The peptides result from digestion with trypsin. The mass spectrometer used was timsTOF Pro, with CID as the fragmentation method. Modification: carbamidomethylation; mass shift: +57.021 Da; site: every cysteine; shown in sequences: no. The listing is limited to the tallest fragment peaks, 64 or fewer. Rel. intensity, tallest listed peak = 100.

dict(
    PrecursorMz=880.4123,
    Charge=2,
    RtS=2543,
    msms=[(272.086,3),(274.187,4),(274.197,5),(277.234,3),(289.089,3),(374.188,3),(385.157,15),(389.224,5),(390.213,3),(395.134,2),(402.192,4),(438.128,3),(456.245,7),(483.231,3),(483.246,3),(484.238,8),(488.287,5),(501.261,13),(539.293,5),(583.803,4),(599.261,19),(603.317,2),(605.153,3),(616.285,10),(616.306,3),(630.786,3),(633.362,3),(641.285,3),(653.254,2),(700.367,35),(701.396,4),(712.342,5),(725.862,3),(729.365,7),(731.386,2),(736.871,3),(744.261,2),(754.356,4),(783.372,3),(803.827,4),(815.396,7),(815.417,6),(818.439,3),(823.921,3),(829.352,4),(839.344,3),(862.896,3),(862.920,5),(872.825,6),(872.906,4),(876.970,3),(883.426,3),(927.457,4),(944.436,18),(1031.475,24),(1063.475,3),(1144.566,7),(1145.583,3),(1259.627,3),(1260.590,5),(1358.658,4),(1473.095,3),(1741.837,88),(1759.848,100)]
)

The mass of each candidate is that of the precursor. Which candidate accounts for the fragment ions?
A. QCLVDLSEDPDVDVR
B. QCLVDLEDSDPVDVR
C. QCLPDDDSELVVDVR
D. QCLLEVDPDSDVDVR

QCLVDLSEDPDVDVR, choice A. Counting the matched b and y ions gives 11 for A, 8 for B, 3 for C and 4 for D.

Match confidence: high, 99%
Ions assigned: 274.187 -> y2, 374.188 -> a3, 385.157 -> b3-NH3, 389.224 -> y3, 483.246 -> b4-H2O, 488.287 -> y4, 501.261 -> b4, 599.261 -> b5-NH3, 603.317 -> y5, 616.285 -> b5, 700.367 -> y6, 712.342 -> b6-NH3, 729.365 -> b6, 815.396 -> y7, 944.436 -> y8, 1031.475 -> y9, 1144.566 -> y10, 1358.658 -> y12